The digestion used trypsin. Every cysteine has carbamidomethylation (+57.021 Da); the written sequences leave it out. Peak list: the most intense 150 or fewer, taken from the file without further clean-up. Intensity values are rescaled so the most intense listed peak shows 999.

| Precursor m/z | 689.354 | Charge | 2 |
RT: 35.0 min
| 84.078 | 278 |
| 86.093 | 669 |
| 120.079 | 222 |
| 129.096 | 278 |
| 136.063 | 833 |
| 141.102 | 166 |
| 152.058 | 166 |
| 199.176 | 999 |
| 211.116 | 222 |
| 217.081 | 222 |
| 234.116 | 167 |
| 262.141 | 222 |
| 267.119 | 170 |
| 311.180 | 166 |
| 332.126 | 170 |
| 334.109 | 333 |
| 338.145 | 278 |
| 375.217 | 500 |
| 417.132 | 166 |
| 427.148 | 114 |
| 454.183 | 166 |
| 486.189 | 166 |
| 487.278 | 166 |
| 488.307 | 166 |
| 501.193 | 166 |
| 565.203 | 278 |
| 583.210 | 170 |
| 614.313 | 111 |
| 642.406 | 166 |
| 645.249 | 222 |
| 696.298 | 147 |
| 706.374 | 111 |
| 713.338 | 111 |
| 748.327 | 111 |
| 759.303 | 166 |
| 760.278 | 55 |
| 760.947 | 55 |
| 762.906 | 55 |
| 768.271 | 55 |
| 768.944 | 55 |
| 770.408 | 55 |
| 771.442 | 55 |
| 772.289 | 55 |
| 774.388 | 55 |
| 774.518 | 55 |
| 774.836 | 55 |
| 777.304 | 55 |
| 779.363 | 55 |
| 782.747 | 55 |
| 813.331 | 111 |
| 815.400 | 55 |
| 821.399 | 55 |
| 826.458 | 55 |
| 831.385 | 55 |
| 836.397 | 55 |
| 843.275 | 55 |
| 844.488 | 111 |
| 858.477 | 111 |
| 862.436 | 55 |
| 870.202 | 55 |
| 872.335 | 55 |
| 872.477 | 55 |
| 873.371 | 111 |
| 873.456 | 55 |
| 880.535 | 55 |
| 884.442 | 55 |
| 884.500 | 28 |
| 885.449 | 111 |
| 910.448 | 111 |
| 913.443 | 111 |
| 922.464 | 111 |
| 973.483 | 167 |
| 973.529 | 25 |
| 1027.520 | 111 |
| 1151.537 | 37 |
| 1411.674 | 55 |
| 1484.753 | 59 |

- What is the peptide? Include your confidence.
  LLNDTDM[Oxidation]AIIDK (very strong)

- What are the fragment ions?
  84.08 (Imm-K-17) | 86.09 (Imm-L/I) | 199.18 (a2) | 262.14 (y2) | 334.11 (internal DM[Oxidation]A) | 375.22 (y3) | 488.31 (y4) | 706.37 (y6) | 821.40 (y7) | 873.37 (b8-17) | 922.46 (y8) | 973.48 (y9-64) | 1151.54 (y10)

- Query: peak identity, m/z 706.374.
  The peak at m/z 706.374 is y6: the last 6 residues (MAIIDK), charge 1+.

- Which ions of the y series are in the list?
  y2, y3, y4, y6, y7, y8 and y10.